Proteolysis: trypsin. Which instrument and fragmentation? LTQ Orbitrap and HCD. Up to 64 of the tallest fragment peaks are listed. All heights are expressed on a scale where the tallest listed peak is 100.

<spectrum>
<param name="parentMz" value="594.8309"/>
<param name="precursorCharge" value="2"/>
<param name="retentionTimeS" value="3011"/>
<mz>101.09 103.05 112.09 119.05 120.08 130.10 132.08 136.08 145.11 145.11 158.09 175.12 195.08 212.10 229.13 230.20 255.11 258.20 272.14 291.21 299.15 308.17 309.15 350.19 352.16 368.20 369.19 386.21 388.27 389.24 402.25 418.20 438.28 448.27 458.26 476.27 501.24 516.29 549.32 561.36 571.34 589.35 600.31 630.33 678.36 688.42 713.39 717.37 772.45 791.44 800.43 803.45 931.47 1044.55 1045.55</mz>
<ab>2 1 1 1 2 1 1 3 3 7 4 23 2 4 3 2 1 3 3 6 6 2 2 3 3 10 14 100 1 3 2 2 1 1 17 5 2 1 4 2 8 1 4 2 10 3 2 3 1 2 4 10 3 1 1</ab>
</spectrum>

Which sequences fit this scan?
(itraq4)-IMSIVDPNR
Probability: 99%

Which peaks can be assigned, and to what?
| m/z | ion |
|---|---|
| 386.21 | y3 |
| 175.12 | y1 |
| 458.26 | b3-H2O |
| 369.19 | y3-NH3 |
| 368.20 | y3-H2O |
| 803.45 | b6 |
| 571.34 | b4-H2O |
| 476.27 | b3 |
| 212.10 | int PN |
| 800.43 | y7 |
| 600.31 | y5 |
| 158.09 | y1-NH3 |
| 258.20 | b1 |
| 688.42 | b5 |
| 931.47 | y8 |
| 272.14 | y2-NH3 |
| 389.24 | b2 |
| 561.36 | a4 |
| 713.39 | y6 |
| 230.20 | a1 |
| 501.24 | y4 |
| 448.27 | a3 |
| 112.09 | immonium R-NH3 |
| 589.35 | b4 |

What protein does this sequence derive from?
Alpha-actinin-1 (ACTN1, P12814), residues 795 to 803.